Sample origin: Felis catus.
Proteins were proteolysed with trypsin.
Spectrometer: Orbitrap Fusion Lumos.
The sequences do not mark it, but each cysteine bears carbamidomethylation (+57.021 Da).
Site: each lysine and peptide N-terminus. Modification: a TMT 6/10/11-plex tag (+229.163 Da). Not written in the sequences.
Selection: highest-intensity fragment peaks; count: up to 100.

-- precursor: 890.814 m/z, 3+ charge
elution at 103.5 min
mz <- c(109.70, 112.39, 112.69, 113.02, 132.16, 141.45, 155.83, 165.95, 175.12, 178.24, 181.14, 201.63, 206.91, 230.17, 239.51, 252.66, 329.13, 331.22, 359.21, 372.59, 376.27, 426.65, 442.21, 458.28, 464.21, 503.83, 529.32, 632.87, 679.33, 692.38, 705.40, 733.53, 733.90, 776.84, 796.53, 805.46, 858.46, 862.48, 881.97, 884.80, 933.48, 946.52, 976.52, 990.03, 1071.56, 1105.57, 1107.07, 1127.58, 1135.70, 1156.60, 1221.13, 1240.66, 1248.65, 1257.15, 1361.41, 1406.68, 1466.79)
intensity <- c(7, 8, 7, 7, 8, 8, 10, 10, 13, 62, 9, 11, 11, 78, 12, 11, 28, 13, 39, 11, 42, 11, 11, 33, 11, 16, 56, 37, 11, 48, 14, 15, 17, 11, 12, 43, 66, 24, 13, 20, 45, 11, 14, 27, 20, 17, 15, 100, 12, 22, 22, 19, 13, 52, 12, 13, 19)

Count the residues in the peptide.
Its length is 17 residues.

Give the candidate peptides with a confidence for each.
EVAYLGNEVSDEECLKK
Reliability: 0.99

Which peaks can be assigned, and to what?
376.27: y1 | 733.53: y2 | 503.83: y4++ | 632.87: y6++ | 1466.79: y8 | 733.90: y8++ | 933.48: y12++ | 990.03: y13++ | 1071.56: y14++ | 1107.07: y15++ | 1156.60: y16++ | 359.21: b1 | 458.28: b2 | 529.32: b3 | 692.38: b4 | 805.46: b5 | 862.48: b6 | 976.52: b7 | 1105.57: b8 | 331.22: a1 | 884.80: precursor-H2O+++ | 230.17: intact tag